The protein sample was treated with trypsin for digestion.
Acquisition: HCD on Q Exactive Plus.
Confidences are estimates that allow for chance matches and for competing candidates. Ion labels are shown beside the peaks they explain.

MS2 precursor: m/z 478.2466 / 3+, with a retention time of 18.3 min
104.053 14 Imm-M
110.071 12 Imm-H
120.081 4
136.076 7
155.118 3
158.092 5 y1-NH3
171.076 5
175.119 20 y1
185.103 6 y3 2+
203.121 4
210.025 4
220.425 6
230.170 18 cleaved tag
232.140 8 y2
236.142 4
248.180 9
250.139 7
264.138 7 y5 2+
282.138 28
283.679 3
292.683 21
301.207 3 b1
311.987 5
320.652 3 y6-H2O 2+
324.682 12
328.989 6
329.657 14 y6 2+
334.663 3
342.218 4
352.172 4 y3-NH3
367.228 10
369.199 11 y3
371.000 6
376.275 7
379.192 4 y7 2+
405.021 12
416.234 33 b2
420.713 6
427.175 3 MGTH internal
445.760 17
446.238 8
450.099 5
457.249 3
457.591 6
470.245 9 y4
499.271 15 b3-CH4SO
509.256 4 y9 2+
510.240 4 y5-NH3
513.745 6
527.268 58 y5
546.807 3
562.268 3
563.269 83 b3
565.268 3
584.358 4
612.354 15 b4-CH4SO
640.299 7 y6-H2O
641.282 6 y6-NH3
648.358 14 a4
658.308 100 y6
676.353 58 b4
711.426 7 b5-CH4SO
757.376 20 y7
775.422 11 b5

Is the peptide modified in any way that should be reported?
Yes, the peptide is modified: a TMT 6/10/11-plex tag on the N-terminus and oxidation on M3.

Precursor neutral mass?
Result 1431.718 Da; calc: (m/z − 1.00728) × 3.

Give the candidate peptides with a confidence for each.
[TMT6plex]-ADM[Oxidation]IVMGTHGR, very high, 99%